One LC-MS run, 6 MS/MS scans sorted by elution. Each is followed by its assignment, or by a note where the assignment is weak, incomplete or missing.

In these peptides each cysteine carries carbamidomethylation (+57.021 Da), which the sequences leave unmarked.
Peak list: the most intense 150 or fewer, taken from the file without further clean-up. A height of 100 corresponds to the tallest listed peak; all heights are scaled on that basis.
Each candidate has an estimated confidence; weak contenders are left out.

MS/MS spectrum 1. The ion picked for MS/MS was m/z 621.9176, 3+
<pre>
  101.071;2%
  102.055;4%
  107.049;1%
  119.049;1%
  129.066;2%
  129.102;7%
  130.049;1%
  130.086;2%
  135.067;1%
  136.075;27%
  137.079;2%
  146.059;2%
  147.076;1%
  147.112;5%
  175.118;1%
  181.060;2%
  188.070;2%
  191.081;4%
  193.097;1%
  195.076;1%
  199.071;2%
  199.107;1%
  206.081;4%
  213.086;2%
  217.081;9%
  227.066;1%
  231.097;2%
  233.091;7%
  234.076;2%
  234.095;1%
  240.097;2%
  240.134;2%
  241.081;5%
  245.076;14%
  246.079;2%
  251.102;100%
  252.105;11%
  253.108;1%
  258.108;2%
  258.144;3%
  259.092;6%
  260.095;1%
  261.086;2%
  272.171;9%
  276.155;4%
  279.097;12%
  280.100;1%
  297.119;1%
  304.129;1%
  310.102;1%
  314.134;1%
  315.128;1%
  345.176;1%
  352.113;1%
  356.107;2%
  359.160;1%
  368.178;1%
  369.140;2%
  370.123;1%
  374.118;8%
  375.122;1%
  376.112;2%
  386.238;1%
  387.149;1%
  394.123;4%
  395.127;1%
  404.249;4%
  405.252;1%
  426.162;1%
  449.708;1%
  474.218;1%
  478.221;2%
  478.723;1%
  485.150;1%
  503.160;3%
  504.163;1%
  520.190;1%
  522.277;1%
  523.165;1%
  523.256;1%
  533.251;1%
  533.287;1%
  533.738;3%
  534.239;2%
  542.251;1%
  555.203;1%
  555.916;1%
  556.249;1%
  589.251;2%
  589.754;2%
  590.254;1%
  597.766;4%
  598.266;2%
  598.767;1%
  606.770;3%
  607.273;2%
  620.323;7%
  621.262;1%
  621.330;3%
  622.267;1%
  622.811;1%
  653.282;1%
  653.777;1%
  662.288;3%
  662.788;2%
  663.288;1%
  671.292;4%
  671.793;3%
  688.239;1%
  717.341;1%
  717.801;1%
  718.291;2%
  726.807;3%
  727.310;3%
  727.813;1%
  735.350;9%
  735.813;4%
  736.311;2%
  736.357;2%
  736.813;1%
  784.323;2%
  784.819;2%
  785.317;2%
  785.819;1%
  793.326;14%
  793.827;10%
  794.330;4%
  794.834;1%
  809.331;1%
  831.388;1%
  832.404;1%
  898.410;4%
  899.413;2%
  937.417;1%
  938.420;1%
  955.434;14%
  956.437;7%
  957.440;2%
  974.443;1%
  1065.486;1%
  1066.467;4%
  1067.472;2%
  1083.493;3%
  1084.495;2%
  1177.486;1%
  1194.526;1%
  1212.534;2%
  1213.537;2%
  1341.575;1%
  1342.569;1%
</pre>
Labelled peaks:
y1 147.112
y2 276.155
y3 404.249
y4 533.287
y6 735.350
y6++ 368.178
y7 898.410
y7++ 449.708
y8 955.434
y8++ 478.221
y9 1083.493
y9++ 542.251
y10 1212.534
y10++ 606.770
y11 1341.575
y11++ 671.292
y12++ 735.813
y13++ 793.326
b2 279.097
b3 394.123
b4 523.165
y1-H2O 129.102
y1-NH3 130.086
y2-H2O 258.144
y3-H2O 386.238
y6-H2O 717.341
y8-H2O 937.417
y9-H2O 1065.486
y9-NH3 1066.467
y9-NH3++ 533.738
y10-H2O 1194.526
y10-H2O++ 597.766
y11-H2O++ 662.288
y12-H2O++ 726.807
y13-H2O++ 784.323
y13-NH3++ 784.819
b2-H2O 261.086
b3-H2O 376.112
a2 251.102
SE-H2O internal 199.071
SE internal 217.081
DE-H2O internal 227.066
EE-CO internal 231.097
EQ-H2O internal 240.097
EE-H2O internal 241.081
DE internal 245.076
EQ internal 258.108
EE internal 259.092
EQG-H2O internal 297.119
EQG internal 315.128
SEK internal 345.176
DEE-H2O internal 356.107
EEQ-H2O internal 369.140
DEE internal 374.118
EEQ internal 387.149
SEKE internal 474.218
DEEE internal 503.160
Q immonium 101.071
E immonium 102.055
Y immonium 136.075
Y immonium isotope 137.079
DE internal isotope 246.079
a2 isotope 252.105
a2 2nd isotope 253.108
EE internal isotope 260.095
b2 isotope 280.100
DEE internal isotope 375.122
b3 isotope 395.127
y3 isotope 405.252
y8++ isotope 478.723
DEEE internal isotope 504.163
y9-NH3++ isotope 534.239
y10-H2O++ isotope 598.266
y10-H2O++ 2nd isotope 598.767
y10++ isotope 607.273
y11-H2O++ isotope 662.788
y11-H2O++ 2nd isotope 663.288
y11++ isotope 671.793
y12-H2O++ isotope 727.310
y12-H2O++ 2nd isotope 727.813
y12++ isotope 736.311
y6 isotope 736.357
y12++ 2nd isotope 736.813
y13-NH3++ isotope 785.317
y13-NH3++ 2nd isotope 785.819
y13++ isotope 793.827
y13++ 2nd isotope 794.330
y13++ 3rd isotope 794.834
y7 isotope 899.413
y8-H2O isotope 938.420
y8 isotope 956.437
y8 2nd isotope 957.440
y9-NH3 isotope 1067.472
y9 isotope 1084.495
y10 isotope 1213.537
y11 isotope 1342.569
Likeliest peptide: DYDEEEQGYDSEKEK
Confidence: near certain
Molecular formula: C77H110N18O36
Bond coverage: 12 of 14

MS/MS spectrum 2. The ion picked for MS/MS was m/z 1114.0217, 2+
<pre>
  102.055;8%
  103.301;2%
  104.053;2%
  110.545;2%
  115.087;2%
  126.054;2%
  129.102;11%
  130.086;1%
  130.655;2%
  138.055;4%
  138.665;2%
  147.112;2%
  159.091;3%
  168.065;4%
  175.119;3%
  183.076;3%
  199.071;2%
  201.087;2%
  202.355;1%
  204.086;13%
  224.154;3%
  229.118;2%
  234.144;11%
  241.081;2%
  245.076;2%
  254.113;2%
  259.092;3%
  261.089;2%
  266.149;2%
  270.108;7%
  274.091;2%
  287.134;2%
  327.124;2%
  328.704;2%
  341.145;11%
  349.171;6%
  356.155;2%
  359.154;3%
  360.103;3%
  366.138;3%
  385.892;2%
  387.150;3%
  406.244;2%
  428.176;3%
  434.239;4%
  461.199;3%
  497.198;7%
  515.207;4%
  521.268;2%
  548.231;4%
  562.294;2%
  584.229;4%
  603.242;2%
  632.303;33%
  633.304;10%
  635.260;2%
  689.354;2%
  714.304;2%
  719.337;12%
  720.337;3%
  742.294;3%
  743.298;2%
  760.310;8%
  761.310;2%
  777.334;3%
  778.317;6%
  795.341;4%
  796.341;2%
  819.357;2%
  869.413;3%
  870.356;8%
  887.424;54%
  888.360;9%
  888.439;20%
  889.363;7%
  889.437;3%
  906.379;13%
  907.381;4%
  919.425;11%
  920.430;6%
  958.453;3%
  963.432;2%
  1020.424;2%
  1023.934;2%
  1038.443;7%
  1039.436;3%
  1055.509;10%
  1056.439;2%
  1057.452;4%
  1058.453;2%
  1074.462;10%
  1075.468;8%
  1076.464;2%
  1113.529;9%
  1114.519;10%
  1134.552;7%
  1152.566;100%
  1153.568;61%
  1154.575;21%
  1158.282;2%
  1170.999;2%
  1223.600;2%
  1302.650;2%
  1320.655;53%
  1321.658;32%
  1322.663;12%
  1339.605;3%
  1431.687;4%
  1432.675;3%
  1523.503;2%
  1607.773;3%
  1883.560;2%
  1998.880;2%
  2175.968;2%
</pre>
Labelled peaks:
y1 147.112
y2 234.144
y3 349.171
y5 632.303
y6 719.337
y8 887.424
y9 958.453
y10 1055.509
y11 1152.566
y12 1223.600
y13 1320.655
b2 201.087
b4 359.154
b9 778.317
b10 906.379
b12 1074.462
b15 1339.605
y1-H2O 129.102
y1-NH3 130.086
y8-H2O 869.413
y11-H2O 1134.552
y13-H2O 1302.650
y14-NH3 1431.687
b2-H2O 183.076
b3-H2O 254.113
b4-H2O 341.145
b5-H2O 428.176
b6-H2O 515.207
b9-H2O 760.310
b10-H2O 888.360
b12-NH3 1057.452
a1 102.055
PAP internal 266.149
GTQ internal 287.134
PAPPA internal 434.239
PPAPAS internal 521.268
W immonium 159.091
y5 isotope 633.304
y6 isotope 720.337
b9-H2O isotope 761.310
b10-H2O isotope 889.363
b10 isotope 907.381
b12-NH3 isotope 1058.453
b12 isotope 1075.468
b12 2nd isotope 1076.464
y11 isotope 1153.568
y11 2nd isotope 1154.575
y13 isotope 1321.658
y13 2nd isotope 1322.663
Likeliest peptide: EAASSSSGTQPAPPAPASPWDSK picked at isotope +1
Confidence: very likely
Molecular formula: C95H144N26O36
Bond coverage: 14 of 22

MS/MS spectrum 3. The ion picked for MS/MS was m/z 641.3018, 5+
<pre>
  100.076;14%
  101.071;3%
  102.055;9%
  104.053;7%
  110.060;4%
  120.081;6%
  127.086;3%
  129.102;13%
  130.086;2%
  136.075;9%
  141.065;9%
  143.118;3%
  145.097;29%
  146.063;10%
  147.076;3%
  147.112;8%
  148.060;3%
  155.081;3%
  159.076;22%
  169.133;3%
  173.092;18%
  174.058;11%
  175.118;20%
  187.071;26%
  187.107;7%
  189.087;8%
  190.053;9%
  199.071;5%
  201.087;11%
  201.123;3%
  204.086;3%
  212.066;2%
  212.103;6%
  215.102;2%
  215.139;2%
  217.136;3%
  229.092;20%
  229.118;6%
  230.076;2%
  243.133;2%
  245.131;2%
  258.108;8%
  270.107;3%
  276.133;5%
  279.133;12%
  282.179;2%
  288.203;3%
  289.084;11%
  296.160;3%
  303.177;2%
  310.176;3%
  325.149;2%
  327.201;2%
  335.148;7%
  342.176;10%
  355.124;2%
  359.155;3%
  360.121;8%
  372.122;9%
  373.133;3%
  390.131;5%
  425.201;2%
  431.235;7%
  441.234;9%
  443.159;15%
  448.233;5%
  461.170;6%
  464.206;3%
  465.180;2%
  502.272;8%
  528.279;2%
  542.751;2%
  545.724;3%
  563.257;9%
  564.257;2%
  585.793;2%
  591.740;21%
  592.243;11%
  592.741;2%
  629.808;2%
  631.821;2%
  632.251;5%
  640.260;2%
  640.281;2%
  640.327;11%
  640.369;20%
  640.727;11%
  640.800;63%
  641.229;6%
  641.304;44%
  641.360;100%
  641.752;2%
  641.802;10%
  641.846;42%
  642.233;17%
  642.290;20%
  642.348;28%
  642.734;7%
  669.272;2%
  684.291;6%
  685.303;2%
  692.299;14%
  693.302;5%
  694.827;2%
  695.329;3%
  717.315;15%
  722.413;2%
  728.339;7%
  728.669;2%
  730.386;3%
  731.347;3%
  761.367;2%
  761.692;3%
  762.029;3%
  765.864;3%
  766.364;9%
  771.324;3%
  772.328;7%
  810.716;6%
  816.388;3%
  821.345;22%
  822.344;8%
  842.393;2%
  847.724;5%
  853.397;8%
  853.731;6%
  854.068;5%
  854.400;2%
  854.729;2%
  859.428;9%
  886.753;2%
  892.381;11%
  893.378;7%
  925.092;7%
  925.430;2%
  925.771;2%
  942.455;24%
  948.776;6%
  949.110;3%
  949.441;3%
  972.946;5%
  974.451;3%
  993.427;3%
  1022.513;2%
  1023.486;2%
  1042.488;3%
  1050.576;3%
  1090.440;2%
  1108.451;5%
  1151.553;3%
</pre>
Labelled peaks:
y1 175.118
y8 1042.488
y9++ 585.793
y11++ 694.827
y13++ 765.864
y19+++ 728.339
y20+++ 761.367
y22+++ 853.397
b2 173.092
b4 359.155
b2-H2O 155.081
b3-H2O 212.103
a2 145.097
Q immonium 101.071
E immonium 102.055
M immonium 104.053
F immonium 120.081
y11++ isotope 695.329
y19+++ isotope 728.669
y13++ isotope 766.364
y22+++ isotope 853.731
y22+++ 2nd isotope 854.068
y22+++ 3rd isotope 854.400
Likeliest peptide: ATGEADVEFVTHEDAVAAMSKDKNNMQHR picked at isotope +1
Confidence: very likely
Molecular formula: C132H209N41O48S2
Bond coverage: 10 of 28

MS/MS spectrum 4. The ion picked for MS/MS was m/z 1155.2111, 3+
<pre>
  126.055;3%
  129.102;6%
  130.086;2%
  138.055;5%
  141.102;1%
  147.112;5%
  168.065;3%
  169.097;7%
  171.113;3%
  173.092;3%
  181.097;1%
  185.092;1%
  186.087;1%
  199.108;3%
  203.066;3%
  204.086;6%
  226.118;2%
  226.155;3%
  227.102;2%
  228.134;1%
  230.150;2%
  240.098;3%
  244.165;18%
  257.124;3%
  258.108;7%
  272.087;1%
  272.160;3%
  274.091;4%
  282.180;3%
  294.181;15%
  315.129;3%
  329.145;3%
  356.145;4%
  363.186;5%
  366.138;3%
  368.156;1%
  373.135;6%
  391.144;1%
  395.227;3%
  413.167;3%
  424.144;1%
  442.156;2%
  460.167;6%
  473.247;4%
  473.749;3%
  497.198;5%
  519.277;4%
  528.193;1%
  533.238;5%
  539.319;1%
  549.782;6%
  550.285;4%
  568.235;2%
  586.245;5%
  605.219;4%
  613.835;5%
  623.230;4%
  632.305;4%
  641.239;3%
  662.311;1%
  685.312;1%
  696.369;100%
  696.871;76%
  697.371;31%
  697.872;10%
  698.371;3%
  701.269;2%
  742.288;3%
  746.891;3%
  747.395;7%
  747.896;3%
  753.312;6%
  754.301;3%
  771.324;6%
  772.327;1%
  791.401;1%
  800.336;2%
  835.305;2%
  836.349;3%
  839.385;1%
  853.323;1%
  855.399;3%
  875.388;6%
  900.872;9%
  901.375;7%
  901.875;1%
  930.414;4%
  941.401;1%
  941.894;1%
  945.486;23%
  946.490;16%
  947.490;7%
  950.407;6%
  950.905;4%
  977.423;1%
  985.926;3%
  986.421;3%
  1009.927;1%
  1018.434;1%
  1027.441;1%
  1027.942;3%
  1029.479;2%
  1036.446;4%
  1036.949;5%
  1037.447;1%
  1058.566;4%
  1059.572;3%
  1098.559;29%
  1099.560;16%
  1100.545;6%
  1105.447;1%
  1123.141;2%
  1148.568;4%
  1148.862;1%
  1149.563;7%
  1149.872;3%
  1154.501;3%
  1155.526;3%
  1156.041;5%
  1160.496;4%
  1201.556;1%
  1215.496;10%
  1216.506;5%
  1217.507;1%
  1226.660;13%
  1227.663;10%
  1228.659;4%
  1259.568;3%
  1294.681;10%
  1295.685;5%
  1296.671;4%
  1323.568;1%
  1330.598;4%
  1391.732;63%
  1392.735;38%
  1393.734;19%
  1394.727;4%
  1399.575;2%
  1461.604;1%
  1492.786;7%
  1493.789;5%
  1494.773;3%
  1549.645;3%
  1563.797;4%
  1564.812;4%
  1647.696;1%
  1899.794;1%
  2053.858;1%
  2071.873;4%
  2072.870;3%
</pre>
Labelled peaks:
y1 147.112
y2 244.165
y4 533.238
y5 632.305
y9 1098.559
y9++ 549.782
y11 1294.681
y12 1391.732
y12++ 696.369
y13 1492.786
y13++ 746.891
b2 203.066
b4 391.144
b6 641.239
b7 742.288
b11 1215.496
b13 1399.575
b16++ 836.349
b17++ 900.872
b18 1899.794
b18++ 950.407
b19++ 985.926
b20 2071.873
b20++ 1036.446
y1-H2O 129.102
y1-NH3 130.086
y2-H2O 226.155
b3-H2O 272.087
b4-H2O 373.135
b5-H2O 460.167
b6-H2O 623.230
b8-H2O 853.323
b18-H2O++ 941.401
b20-H2O++ 1027.441
b20-NH3++ 1027.942
p-H2O+++ 1148.862
VA internal 171.113
AT internal 173.092
TP-H2O internal 181.097
PS internal 185.092
GQ internal 186.087
TP internal 199.108
PQ internal 226.118
EP internal 227.102
QV internal 228.134
TK internal 230.150
QE-H2O internal 240.098
QE internal 258.108
VAT internal 272.160
PPV internal 294.181
GQE internal 315.129
PSSG internal 329.145
TPPV internal 395.227
PSSGQE internal 586.245
y9++ isotope 550.285
y12++ isotope 696.871
y12++ 2nd isotope 697.371
y12++ 3rd isotope 697.872
y13++ isotope 747.395
y13++ 2nd isotope 747.896
b17++ isotope 901.375
b17++ 2nd isotope 901.875
b18-H2O++ isotope 941.894
b18++ isotope 950.905
b19++ isotope 986.421
b20++ isotope 1036.949
b20++ 2nd isotope 1037.447
y9 isotope 1099.560
b11 isotope 1216.506
b11 2nd isotope 1217.507
y11 isotope 1295.685
y12 isotope 1392.735
y12 2nd isotope 1393.734
y12 3rd isotope 1394.727
y13 isotope 1493.789
b20 isotope 2072.870
Likeliest peptide: DSSTSYTETKDPSSGQEVATPPVPQLQVCEPK picked at isotope +1
Confidence: very likely
Molecular formula: C146H232N38O57S
Bond coverage: 17 of 31

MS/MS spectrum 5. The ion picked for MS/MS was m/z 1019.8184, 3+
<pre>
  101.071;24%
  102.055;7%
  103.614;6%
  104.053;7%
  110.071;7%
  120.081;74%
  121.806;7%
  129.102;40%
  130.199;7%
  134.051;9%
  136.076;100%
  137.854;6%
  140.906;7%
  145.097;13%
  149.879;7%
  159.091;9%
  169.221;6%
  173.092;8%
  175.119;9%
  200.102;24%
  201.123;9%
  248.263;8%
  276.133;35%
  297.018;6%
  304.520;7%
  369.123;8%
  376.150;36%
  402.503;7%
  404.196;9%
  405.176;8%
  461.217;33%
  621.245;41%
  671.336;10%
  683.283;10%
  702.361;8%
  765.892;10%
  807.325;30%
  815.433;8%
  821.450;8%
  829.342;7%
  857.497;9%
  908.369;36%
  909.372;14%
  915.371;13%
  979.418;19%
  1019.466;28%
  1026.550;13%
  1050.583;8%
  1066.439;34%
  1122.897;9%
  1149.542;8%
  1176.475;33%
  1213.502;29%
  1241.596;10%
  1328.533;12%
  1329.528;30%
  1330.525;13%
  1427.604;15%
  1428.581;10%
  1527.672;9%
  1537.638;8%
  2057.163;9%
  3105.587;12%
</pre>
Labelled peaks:
y3 404.196
y4 461.217
y5 621.245
y6 807.325
y7 908.369
y8 979.418
y9 1066.439
y10 1213.502
y11 1328.533
y12 1427.604
b2 173.092
b15++ 765.892
b16++ 815.433
y1-H2O 129.102
a2 145.097
AAG internal 200.102
FQE internal 405.176
Q immonium 101.071
E immonium 102.055
F immonium 120.081
W immonium 159.091
y7 isotope 909.372
y11 isotope 1329.528
y11 2nd isotope 1330.525
Likeliest peptide: TAFQEALDAAGDKLVVVDFSATWCGPCK picked at isotope +1
Confidence: very likely
Molecular formula: C135H206N34O43S2
Bond coverage: 12 of 27

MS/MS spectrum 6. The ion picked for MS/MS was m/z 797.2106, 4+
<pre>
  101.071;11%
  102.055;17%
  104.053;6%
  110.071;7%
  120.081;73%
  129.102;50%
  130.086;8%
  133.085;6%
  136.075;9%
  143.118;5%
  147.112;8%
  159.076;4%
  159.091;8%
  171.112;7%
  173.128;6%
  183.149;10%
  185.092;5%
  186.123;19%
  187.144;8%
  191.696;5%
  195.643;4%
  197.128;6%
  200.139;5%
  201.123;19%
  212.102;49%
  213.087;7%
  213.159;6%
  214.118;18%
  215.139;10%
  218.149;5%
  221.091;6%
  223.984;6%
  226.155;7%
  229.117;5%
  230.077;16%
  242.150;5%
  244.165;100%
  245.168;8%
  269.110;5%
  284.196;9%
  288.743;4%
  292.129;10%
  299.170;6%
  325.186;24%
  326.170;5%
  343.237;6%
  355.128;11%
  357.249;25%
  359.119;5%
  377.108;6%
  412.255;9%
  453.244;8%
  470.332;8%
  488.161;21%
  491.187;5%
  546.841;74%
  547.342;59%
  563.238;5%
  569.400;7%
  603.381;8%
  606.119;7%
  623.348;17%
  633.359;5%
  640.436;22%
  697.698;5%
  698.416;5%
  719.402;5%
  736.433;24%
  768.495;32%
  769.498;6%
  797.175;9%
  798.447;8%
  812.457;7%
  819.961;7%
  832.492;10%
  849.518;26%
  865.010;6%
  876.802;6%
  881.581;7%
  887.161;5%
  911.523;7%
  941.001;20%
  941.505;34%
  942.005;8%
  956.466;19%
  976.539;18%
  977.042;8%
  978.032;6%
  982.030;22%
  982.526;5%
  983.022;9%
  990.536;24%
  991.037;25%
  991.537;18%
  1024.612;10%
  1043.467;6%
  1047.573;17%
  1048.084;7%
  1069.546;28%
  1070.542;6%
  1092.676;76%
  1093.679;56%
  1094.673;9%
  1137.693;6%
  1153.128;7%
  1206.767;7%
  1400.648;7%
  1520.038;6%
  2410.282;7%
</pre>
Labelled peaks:
y1 147.112
y2 244.165
y3 357.249
y4 470.332
y5 569.400
y6 640.436
y7 768.495
y8 881.581
y10 1092.676
y10++ 546.841
y11++ 603.381
b2 230.077
b3 359.119
b4 488.161
b8 956.466
b9 1069.546
b15++ 819.961
b18++ 941.001
b19++ 990.536
y1-H2O 129.102
y1-NH3 130.086
y2-H2O 226.155
b19-NH3++ 982.030
LG-CO internal 143.118
LG internal 171.112
VT-CO internal 173.128
GK internal 186.123
TI-CO internal 187.144
TI-H2O internal 197.128
VT internal 201.123
PN internal 212.102
VL internal 213.159
GGV internal 214.118
TI internal 215.139
IQ internal 242.150
LLG internal 284.196
QAV internal 299.170
LPN internal 325.186
IQAV internal 412.255
PNIQ internal 453.244
PNIQAV internal 623.348
Q immonium 101.071
E immonium 102.055
y2 isotope 245.168
y10++ isotope 547.342
y7 isotope 769.498
b18++ isotope 941.505
b18++ 2nd isotope 942.005
b19-NH3++ isotope 982.526
b19-NH3++ 2nd isotope 983.022
b19++ isotope 991.037
b19++ 2nd isotope 991.537
b9 isotope 1070.542
y10 isotope 1093.679
y10 2nd isotope 1094.673
Likeliest peptide: NDEELNKLLGKVTIAQGGVLPNIQAVLLPK picked at isotope +1
Confidence: toss-up
Alternatives: NDEELNKLLGKVTIAQ(deam)GGVLPNIQAVLLPK, toss-up

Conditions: The sample comes from Homo sapiens. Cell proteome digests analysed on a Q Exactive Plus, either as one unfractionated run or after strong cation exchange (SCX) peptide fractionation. Sample details: method: strong cation exchange fractionation; extract: strong cation exchange peptide fraction; fraction: SCX fraction 2. Protease for the digest: trypsin. Ion dissociation was performed by HCD.